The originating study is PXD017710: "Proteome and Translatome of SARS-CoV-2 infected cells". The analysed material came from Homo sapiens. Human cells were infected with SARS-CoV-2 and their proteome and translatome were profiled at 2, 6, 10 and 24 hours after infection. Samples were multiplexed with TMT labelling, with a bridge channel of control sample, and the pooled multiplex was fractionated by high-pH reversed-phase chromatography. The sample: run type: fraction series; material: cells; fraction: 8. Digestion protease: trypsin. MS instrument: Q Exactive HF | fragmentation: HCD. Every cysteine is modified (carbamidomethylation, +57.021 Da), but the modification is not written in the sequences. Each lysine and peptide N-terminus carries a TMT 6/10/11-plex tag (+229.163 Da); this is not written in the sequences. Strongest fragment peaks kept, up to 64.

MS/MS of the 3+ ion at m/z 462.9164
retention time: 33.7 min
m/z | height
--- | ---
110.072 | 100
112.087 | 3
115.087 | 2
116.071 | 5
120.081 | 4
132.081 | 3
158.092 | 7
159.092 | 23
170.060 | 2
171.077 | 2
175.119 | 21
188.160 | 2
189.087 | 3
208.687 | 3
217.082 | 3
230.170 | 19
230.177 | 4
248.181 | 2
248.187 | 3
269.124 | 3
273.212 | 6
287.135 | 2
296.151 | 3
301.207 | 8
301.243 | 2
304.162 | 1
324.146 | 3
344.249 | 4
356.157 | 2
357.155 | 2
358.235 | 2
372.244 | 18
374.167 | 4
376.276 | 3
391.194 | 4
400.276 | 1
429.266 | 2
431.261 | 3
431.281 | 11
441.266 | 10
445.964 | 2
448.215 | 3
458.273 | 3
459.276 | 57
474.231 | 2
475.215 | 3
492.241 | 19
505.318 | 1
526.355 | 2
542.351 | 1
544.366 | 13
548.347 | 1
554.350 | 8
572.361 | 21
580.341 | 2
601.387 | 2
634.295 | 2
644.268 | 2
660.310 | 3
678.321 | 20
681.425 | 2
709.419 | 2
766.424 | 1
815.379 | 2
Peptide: AASLHWTSER
Estimated probability: 0.99
Close rivals: none
Chemical formula: C58[13C]4H96N17[15N]O18
Error: +1.4 ppm
Share of listed intensity explained: 85%
Measured neutral mass: 1385.727 Da
Order not fixed by the main ion series: none
Annotated peaks:
110.072	immonium H
112.087	immonium R-NH3
158.092	y(1)-NH3
159.092	immonium W
171.077	int. TS-H2O
175.119	y(1)
189.087	int. TS
217.082	int. SE
230.170	whole tag
273.212	a(1)
287.135	y(2)-NH3
296.151	int. HW-CO
301.207	b(1)
304.162	y(2)
324.146	int. HW
344.249	a(2)
372.244	b(2)
374.167	y(3)-NH3
391.194	y(3)
431.281	a(3)
441.266	b(3)-H2O
459.276	b(3)
474.231	y(4)-H2O
475.215	y(4)-NH3
492.241	y(4)
544.366	a(4)
554.350	b(4)-H2O
572.361	b(4)
660.310	y(5)-H2O
678.321	y(5)
681.425	a(5)
709.419	b(5)
815.379	y(6)